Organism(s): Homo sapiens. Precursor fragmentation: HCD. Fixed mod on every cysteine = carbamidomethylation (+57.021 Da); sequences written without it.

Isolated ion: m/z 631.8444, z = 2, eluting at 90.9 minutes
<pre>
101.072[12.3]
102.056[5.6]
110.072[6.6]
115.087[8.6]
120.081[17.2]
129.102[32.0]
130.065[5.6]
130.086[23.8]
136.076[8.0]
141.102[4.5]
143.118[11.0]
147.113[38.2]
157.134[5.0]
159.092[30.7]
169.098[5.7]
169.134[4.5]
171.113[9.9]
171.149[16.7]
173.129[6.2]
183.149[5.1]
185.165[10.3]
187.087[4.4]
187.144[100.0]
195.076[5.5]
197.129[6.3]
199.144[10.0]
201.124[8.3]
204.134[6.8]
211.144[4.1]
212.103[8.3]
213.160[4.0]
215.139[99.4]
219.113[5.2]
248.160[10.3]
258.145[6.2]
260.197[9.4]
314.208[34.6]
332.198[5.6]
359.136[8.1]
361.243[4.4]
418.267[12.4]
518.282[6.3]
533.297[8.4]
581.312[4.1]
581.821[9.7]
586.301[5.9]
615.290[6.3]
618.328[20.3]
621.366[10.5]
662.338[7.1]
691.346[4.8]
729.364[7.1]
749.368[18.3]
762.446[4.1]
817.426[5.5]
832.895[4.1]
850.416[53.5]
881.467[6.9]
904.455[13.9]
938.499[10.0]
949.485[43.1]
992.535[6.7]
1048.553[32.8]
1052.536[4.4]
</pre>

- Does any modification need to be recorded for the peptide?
  No modification to report.

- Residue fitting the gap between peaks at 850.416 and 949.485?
  Gap 99.069: valine (V), residue mass 99.068.

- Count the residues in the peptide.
  The peptide has 12 residues.

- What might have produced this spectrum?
  TLVVTSEDGITK [very strong, 99%]

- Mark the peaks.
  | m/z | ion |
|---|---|
| 147.113 | y1 |
| 248.160 | y2 |
| 361.243 | y3 |
| 418.267 | y4 |
| 533.297 | y5 |
| 662.338 | y6 |
| 749.368 | y7 |
| 850.416 | y8 |
| 949.485 | y9 |
| 1048.553 | y10 |
| 215.139 | b2 |
| 314.208 | b3 |
| 129.102 | y1-H2O |
| 130.086 | y1-NH3 |
| 197.129 | b2-H2O |
| 187.144 | a2 |
| 143.118 | int. GI-CO |
| 171.113 | int. GI |
| 171.149 | int. VV-CO |
| 173.129 | int. VT-CO |
| 185.165 | int. LV-CO |
| 199.144 | int. VV |
| 201.124 | int. VT |
| 213.160 | int. LV |
| 102.056 | Imm-E |

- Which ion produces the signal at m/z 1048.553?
  The identity of the m/z 1048.553 peak is y10: the last 10 residues (VVTSEDGITK), charge 1+.

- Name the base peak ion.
  The ion at m/z 187.144 is a2, corresponding to the first 2 residues (TL), charge 1+, minus CO.

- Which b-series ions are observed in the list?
  b2 and b3.